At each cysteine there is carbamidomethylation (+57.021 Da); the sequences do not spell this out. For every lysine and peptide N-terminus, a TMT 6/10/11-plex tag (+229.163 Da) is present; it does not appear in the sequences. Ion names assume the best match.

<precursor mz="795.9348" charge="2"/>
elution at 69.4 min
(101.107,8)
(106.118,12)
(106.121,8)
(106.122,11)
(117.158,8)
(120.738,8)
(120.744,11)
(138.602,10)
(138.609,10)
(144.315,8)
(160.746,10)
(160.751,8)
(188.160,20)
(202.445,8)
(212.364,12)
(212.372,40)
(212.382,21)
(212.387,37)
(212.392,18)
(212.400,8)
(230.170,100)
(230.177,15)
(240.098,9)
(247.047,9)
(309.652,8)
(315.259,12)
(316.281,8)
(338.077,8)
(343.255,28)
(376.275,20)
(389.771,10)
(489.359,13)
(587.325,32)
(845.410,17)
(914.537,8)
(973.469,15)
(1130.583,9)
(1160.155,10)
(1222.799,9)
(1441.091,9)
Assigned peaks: whole tag (230.170); b(3) (587.325); b(1) (343.255); y(1) (376.275); b(5) (845.410); b(6) (973.469); y(2) (489.359); a(1) (315.259)
Best candidate: LEDEEQELK
How sure: almost certain, 99%
Calculated mass: 1589.8554 Da | Precursor error: -0.2 ppm | Explained intensity: 38% | Bond coverage: 6 of 8 | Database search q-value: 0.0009 | From protein: LD23072p (pasha, Q9V9V7)

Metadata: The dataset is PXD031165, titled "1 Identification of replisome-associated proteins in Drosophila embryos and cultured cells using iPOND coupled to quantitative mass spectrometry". This one is from Drosophila melanogaster. Conditions of this sample: material: whole embryos; time: 3-5 h after egg laying (post-MZT); extract: iPOND streptavidin pull-down of EdU-labelled nascent chromatin; multiplexed conditions: EdU pulse and thymidine chase replicates. Digestion of the proteins employed trypsin. The data were collected using HCD fragmentation.